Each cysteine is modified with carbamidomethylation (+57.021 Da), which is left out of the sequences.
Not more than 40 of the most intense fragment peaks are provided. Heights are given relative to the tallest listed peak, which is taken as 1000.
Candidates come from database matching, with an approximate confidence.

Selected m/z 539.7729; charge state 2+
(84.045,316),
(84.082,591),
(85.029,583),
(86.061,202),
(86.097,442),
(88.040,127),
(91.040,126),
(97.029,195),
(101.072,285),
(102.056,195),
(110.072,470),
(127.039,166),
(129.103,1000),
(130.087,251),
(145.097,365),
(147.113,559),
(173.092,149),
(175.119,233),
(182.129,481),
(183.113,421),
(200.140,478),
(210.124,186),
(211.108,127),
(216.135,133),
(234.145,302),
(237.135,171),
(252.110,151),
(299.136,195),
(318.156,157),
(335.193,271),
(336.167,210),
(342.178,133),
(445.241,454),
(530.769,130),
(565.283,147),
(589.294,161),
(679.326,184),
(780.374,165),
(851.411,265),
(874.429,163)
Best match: QVATNTETSK
Probability correct: 0.99
PTMs: none | Monoisotopic mass: 1077.5302 Da | Mass error: +1.0 ppm | Measured neutral mass: 1077.531 Da | Order not shown by the fragments: Q1-V2, T6-E7
Fragment annotation: imm(E-H2O) = 84.045 | imm(K-NH3) = 84.082 | a_1+ = 101.072 | imm(E) = 102.056 | y_1-H2O+ = 129.103 | y_1-NH3+ = 130.087 | y_1+ = 147.113 | a_2+ = 200.140 | b_2-H2O+ = 210.124 | b_2-NH3+ = 211.108 | y_2-H2O+ = 216.135 | y_2+ = 234.145 | y_3+ = 335.193 | precursor-H2O++ = 530.769 | y_5+ = 565.283 | y_6+ = 679.326 | y_7+ = 780.374 | y_8+ = 851.411

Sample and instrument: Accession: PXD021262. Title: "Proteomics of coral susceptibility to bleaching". Conditions of this sample: organism: Montipora capitata; material: coral tissue and skeletal matrix. Digest: trypsin. Setup: Q Exactive, HCD.